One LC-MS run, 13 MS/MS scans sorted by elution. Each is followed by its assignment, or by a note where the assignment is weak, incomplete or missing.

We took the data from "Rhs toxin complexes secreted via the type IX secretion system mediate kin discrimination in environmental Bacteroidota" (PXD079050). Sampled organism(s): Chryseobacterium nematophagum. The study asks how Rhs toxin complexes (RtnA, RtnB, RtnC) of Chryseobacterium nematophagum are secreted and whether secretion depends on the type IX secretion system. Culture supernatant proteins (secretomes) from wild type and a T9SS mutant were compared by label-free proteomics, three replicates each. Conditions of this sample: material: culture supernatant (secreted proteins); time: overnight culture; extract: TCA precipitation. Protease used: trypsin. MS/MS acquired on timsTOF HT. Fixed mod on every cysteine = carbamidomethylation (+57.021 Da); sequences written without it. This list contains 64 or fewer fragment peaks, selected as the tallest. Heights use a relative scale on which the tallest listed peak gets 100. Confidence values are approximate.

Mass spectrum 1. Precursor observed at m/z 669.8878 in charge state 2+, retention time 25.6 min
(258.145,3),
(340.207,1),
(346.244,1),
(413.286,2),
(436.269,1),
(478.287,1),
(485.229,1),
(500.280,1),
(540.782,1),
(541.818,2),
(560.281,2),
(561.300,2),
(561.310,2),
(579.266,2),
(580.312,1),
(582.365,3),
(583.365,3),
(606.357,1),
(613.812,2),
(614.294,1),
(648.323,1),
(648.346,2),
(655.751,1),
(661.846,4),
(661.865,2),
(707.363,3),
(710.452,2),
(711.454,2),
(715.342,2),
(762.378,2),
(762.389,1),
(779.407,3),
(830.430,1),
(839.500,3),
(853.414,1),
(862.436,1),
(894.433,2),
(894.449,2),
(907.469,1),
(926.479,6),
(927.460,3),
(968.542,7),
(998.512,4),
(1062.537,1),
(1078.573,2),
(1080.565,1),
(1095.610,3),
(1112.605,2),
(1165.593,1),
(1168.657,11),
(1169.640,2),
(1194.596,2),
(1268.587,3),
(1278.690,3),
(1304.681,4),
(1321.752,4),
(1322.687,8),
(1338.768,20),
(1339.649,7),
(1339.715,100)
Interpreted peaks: y_5 (582.365), y_6 +K (710.452), y_7 +E (839.500), y_8 +E (968.542), y_10 +SI (1168.657), b_3 +AVS (258.145), b_5 +IE (500.280), b_10 (1095.610), b_10-NH3 (1078.573), prec (1338.768)
Proposed sequence: AVSIEEKPLQPK (90%)

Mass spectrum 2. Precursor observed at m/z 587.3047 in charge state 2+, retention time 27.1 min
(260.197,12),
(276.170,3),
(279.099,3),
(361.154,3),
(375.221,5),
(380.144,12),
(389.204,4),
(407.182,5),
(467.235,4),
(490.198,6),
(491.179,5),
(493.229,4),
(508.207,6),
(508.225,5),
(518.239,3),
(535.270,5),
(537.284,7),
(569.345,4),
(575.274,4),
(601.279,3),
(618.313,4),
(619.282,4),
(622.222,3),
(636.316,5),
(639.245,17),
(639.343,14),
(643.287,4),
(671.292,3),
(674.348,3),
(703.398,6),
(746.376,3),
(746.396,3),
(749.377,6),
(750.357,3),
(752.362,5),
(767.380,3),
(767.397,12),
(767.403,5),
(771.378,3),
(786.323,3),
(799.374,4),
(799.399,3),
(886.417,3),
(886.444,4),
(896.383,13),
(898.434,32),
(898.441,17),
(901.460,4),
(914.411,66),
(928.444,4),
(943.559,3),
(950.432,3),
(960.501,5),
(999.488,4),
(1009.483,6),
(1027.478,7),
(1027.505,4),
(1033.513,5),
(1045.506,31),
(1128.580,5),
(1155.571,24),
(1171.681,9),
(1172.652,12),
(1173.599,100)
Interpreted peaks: y_2 +IK (260.197), y_3 +D (375.221), y_5 +TY (639.343), y_6 +Q (767.397), y_7 +M (898.434), y_8 +F (1045.506), b_2 +KF (276.170), b_4 +MQ (535.270), b_5 +T (636.316), b_6 +Y (799.374), b_7 +D (914.411), b_8 +I (1027.505), y_6-H2O (749.377), y_6-NH3 (750.357), b_3-H2O (389.204), b_4-NH3 (518.239), b_5-H2O (618.313), b_5-NH3 (619.282), b_7-H2O (896.383), b_8-H2O (1009.483), a_7 (886.417), prec (1173.599), YD internal (279.099), MQT internal (361.154), TYD internal (380.144), TYDI internal (493.229), QTYD internal (508.207), FMQT internal (508.225)
Proposed sequence: KFMQTYDIK (99%)

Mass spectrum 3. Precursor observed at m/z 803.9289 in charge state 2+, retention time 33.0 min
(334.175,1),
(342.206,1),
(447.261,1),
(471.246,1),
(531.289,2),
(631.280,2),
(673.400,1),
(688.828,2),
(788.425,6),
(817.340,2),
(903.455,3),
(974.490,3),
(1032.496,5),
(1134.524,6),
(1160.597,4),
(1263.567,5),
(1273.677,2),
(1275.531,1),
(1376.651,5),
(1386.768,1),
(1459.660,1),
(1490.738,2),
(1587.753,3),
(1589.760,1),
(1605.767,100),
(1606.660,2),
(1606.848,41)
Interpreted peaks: y_5 (531.289), y_10 (1032.496), y_11 +K (1160.597), y_12 +L (1273.677), y_13 +L (1386.768), b_3 +GYL (334.175), b_4 +L (447.261), prec (1606.848)
Proposed sequence: GYLLKGETVDGAIDR (90%)

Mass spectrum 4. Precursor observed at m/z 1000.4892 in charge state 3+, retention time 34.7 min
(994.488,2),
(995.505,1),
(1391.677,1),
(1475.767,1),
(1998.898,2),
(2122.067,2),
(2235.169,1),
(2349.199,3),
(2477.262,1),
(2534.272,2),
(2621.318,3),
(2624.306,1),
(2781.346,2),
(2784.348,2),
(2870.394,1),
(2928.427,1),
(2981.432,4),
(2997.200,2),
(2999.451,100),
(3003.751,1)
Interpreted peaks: y_12 (1475.767), y_18 (2122.067), y_19 +L (2235.169), y_20 +N (2349.199), y_21 +Q (2477.262), y_22 +G (2534.272), y_23 +S (2621.318), y_24 +C (2781.346), y_25 +F (2928.427), prec-H2O^3 (994.488), prec (2999.451)
Proposed sequence: AFCSGQNLEEAFAVGKEHHDQDIIRK (90%)

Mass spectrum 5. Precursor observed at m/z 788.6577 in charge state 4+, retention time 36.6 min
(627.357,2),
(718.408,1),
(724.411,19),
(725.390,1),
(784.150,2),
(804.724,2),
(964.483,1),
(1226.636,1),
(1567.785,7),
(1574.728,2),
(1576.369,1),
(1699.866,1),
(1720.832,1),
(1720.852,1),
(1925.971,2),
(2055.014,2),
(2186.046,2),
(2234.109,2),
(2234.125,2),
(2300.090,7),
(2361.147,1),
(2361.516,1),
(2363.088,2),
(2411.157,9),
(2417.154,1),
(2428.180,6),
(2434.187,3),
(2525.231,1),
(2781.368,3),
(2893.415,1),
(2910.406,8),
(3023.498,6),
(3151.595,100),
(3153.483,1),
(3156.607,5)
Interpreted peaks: y_6 (627.357), y_7 +P (724.411), y_11 (1226.636), y_15 (1720.852), y_20 (2234.109), y_22 +AE (2434.187), y_25 +AYI (2781.368), y_26 +E (2910.406), y_27 +I (3023.498), b_6 (718.408), b_17 (1925.971), b_18 +E (2055.014), b_19 +M (2186.046), b_20 +N (2300.090), b_21 +K (2428.180), b_22 +P (2525.231), y_22-NH3 (2417.154), y_26-NH3 (2893.415), b_21-NH3 (2411.157), prec-H2O^4 (784.150), prec (3151.595)
Proposed sequence: KIEAYIAEGEKAQHELDEMNKPGAVQPR (90%)

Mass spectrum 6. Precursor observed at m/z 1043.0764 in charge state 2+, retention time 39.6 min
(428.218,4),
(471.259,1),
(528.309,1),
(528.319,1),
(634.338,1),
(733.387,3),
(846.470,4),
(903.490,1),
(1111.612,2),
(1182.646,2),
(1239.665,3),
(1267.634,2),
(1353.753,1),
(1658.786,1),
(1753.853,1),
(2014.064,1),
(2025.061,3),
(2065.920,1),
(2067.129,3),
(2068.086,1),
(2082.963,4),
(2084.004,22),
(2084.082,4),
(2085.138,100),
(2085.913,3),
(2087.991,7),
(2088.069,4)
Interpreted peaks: y_5 (528.319), y_11 (1111.612), y_12 +A (1182.646), y_13 +G (1239.665), b_4 (471.259), b_6 +YV (733.387), b_7 +I (846.470), b_8 +G (903.490), prec (2085.138)
Proposed sequence: INKDYVIGAGGILENPQGVK (90%)

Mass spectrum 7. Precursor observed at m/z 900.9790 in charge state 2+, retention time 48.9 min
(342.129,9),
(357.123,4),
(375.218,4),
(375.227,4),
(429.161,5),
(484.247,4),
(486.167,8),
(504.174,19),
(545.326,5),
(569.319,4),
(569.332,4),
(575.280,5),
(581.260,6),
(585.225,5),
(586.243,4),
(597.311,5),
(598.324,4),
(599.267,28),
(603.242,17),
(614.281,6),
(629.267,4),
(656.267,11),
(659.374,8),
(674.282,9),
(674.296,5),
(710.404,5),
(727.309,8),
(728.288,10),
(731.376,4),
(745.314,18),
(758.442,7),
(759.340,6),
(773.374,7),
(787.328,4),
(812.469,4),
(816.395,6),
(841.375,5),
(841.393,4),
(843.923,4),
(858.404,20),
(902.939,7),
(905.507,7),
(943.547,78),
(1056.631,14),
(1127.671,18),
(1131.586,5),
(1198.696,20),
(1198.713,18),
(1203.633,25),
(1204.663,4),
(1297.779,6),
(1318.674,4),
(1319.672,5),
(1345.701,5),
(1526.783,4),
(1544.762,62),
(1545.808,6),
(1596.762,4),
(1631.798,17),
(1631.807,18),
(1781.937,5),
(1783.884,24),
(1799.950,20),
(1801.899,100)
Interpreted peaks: y_9 (943.547), y_10 +I (1056.631), y_11 +A (1127.671), y_12 +A (1198.713), y_13 +V (1297.779), b_4 (504.174), b_5 +V (603.242), b_6 +A (674.282), b_7 +A (745.314), b_8 +I (858.404), b_3-H2O (357.123), b_4-H2O (486.167), b_5-H2O (585.225), b_6-H2O (656.267), b_7-H2O (727.309), b_7-NH3 (728.288), b_8-NH3 (841.375)
Proposed sequence: EMNEVAAIPTDVAIISK (90%)
Likely co-fragmented peptide: IGSPEDPSNFVNAVIDK [z=2] - y_3 (375.227), y_5 (545.326), b_6 (599.267), y_6 (659.374), y_7 (758.442), y_8 (905.507), y_11 (1203.633), y_12 (1318.674), y_14 (1544.762), y_15 (1631.798)

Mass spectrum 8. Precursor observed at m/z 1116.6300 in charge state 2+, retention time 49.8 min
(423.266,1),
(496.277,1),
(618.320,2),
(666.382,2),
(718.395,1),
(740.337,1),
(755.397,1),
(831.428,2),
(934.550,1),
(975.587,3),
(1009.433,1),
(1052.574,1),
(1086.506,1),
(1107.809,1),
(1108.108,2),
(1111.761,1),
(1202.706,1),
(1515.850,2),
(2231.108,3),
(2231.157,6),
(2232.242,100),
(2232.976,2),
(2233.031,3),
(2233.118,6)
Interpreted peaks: y_3 +YLK (423.266), y_5 +KD (666.382), y_8 +PVI (975.587), y_10 +NL (1202.706), y_13 +NAQ (1515.850), b_5 (618.320), b_7 +VN (831.428), b_13-H2O^2 (718.395), prec-NH3^2 (1108.108), prec (2232.242)
Proposed sequence: NFDKLVNAQNLPVIKDYLK (90%)

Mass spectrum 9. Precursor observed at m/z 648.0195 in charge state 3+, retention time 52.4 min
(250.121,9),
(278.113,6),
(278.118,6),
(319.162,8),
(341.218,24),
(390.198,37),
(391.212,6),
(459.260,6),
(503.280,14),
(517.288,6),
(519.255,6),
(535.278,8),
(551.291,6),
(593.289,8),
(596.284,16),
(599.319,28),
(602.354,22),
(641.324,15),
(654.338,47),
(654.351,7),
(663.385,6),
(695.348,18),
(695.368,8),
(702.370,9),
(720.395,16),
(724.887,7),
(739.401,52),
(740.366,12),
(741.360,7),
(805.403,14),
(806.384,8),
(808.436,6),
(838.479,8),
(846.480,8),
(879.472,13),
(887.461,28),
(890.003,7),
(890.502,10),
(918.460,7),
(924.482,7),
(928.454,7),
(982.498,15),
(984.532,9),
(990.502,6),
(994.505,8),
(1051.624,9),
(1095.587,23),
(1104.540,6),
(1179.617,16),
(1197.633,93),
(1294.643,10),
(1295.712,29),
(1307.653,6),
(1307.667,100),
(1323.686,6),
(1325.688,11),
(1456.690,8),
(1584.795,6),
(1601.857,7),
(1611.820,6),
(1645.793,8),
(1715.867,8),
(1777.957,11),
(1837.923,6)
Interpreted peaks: y_15^2 (846.480), y_16^2 +S (890.003), b_12 (1307.653), b_12^2 (654.338), b_16-H2O (1777.957), y_16^2+i (890.502)
Proposed sequence: YSGSELKLEGKDYLIVK (60%)

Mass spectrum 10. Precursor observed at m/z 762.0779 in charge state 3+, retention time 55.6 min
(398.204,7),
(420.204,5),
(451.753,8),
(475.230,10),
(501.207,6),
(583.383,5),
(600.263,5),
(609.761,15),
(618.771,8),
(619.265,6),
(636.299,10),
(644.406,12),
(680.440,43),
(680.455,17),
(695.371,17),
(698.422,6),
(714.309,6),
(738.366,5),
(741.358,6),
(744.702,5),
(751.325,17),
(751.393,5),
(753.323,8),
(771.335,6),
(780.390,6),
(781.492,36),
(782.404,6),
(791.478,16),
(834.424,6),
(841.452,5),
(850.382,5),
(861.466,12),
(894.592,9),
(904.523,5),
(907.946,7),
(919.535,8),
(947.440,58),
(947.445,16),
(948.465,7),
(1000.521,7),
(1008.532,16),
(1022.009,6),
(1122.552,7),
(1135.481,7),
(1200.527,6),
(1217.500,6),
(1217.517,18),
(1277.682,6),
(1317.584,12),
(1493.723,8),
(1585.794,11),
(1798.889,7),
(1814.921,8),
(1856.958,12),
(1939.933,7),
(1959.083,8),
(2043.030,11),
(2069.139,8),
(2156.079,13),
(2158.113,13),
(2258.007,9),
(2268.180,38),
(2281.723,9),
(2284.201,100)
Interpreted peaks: y_5 (644.406), y_6 +F (791.478), y_7 +Q (919.535), y_14 (1814.921), y_14^2 (907.946), y_16 +DI (2043.030), y_16^2 (1022.009), y_17 +L (2156.079), b_5 (583.383), b_6 +D (698.422), b_7 +Y (861.466), b_8 +F (1008.532), b_12 (1493.723), y_7-NH3^2 (451.753), b_12-H2O^2 (738.366), prec (2284.201)
Proposed sequence: KLDILDYFNENQFEVLKR (99%)

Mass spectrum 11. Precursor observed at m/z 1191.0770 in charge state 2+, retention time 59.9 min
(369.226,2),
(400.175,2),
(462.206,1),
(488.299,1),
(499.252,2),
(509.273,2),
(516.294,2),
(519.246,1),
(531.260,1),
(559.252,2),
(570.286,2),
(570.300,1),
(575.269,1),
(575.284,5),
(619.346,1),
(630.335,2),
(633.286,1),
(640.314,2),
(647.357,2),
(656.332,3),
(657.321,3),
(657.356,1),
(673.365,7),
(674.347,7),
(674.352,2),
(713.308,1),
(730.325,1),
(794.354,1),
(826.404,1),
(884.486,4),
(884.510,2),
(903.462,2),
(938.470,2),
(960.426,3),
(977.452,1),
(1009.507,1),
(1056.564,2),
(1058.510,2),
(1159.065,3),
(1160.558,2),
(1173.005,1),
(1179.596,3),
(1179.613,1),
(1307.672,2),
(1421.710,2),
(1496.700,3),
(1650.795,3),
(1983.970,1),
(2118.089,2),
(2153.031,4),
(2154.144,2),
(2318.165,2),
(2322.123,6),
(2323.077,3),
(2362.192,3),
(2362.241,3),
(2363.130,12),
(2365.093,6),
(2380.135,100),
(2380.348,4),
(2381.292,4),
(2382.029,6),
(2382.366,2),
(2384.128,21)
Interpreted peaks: y_4 (488.299), y_5 +M (619.346), y_8 +M[Oxidation]AT (938.470), y_9 +A (1009.507), y_11 +GL (1179.613), y_13 +GA (1307.672), y_14 +N (1421.710), y_16^2 +MV (826.404), y_21 (2153.031), b_4 (400.175), b_5 +V (499.252), b_6 +A (570.286), b_7 +C (730.325), b_9 +MV (960.426), prec-CH4SO^2 (1159.065)
Proposed sequence: LDGNVACMVNGAGLAM[Oxidation]ATMDIIK (85%); else LDGNVACMVNGAGLAMATM[Oxidation]DIIK (5%)
The site of the modification is ambiguous.

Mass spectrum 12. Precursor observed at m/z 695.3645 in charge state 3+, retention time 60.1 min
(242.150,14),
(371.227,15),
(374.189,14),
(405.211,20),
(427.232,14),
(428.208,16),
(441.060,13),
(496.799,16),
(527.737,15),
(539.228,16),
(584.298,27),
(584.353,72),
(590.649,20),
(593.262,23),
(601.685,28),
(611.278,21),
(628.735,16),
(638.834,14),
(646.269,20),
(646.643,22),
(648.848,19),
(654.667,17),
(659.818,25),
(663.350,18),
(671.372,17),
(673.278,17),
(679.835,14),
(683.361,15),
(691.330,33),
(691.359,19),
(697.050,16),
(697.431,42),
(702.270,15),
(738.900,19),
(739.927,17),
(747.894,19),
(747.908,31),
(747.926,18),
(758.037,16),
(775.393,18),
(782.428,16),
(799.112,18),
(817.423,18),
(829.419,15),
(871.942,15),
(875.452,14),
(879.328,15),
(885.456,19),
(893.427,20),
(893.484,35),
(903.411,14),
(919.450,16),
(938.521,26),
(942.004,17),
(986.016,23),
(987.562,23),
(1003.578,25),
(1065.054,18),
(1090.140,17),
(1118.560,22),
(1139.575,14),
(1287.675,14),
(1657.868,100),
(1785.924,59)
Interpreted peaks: y_5 (584.353), y_6 +I (697.431), y_12^2 (691.359), y_13^2 +I (747.894), y_14 +Y (1657.868), y_14^2 (829.419), y_15 +Q (1785.924), b_4 (427.232), b_8 (919.450), y_11-H2O^2 (638.834), y_13-H2O^2 (738.900), LQY internal (405.211)
Proposed sequence: NALQYISEYFSAIPKPSR (90%)

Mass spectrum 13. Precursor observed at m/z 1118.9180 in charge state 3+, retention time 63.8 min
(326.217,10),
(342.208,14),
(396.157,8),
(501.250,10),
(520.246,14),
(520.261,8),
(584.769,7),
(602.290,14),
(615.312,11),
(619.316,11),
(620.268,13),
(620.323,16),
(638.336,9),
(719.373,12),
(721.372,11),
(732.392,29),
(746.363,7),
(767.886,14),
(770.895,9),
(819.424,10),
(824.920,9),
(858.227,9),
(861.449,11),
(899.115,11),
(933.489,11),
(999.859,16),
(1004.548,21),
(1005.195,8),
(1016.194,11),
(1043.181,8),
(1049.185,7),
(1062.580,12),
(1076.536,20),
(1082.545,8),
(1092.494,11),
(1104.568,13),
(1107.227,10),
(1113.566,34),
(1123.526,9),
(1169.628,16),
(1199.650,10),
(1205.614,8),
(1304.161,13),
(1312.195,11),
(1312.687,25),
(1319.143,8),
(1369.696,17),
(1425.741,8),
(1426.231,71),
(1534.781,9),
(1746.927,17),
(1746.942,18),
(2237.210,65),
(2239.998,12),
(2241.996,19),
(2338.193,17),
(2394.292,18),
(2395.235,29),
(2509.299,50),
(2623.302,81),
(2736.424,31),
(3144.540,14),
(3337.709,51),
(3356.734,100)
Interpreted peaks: y_6 (719.373), y_8 +TL (933.489), y_9 +A (1004.548), y_12^2 +AEA (638.336), y_15 +GTT (1534.781), y_15^2 (767.886), y_17 +VL (1746.927), y_23 (2394.292), y_25 +DN (2623.302), y_25^2 (1312.195), y_26 +I (2736.424), y_27^2 +N (1425.741), b_3 +LVE (342.208), b_5 +YN (619.316), b_6 +I (732.392), y_5-NH3 (615.312), b_5-NH3 (602.290), EYNI internal (520.246), y_25^2+i (1312.687)
Proposed sequence: LVEYNIDNGTNYLVVLGTTAEAATLSAEEKR (90%)